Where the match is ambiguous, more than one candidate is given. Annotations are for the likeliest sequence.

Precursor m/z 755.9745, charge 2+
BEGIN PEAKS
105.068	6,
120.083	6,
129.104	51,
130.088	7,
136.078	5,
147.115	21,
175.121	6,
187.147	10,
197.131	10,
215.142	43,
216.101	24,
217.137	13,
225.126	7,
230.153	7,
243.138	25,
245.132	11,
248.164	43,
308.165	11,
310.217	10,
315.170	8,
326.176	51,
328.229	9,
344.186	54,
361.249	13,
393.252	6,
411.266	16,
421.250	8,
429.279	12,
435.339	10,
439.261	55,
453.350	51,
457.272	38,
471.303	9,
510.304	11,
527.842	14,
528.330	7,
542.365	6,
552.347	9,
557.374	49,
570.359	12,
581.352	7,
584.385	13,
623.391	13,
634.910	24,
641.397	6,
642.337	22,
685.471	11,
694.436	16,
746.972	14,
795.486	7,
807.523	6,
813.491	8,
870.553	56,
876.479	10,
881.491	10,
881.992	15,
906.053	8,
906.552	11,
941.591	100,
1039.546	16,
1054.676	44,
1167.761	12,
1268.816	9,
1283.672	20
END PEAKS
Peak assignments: 129.104 [y1-H2O] | 130.088 [y1-NH3] | 147.115 [y1] | 197.131 [internal-PV] | 215.142 [a2] | 225.126 [b2-H2O] | 230.153 [y2-H2O] | 243.138 [b2] | 248.164 [y2] | 310.217 [internal-PVI] | 326.176 [b3-H2O] | 328.229 [internal-LTL] | 344.186 [b3] | 361.249 [y3] | 411.266 [internal-PVIT] | 429.279 [a4] | 439.261 [b4-H2O] | 457.272 [b4] | 471.303 [y9++] | 527.842 [y10++] | 542.365 [a5] | 552.347 [b5-H2O] | 557.374 [y5] | 570.359 [b5] | 584.385 [y11++] | 623.391 [b12-H2O++] | 634.910 [y12++] | 641.397 [b6] | 685.471 [y6] | 746.972 [prec-H2O++] | 870.553 [y8] | 941.591 [y9] | 1054.676 [y10] | 1167.761 [y11] | 1268.816 [y12]
Interpretation: ELTLIAGQKPVITK (99%)
Mods: none; Calculated monoisotopic mass: 1509.9130 Da; Precursor mass error: +14.2 ppm; Share of listed intensity explained: 71%; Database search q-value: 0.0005; Protein: Large ribosomal subunit protein uL5 (rplE, A0A1D2KUG4); Protein positions: 56-69; Measured neutral mass: 1509.934 Da; Specificity: one end was not made by the enzyme

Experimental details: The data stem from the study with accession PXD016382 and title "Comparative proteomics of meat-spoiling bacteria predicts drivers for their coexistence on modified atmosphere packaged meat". Cleaved with trypsin. Tandem mass spectra were obtained on Q Exactive HF-X by means of HCD fragmentation.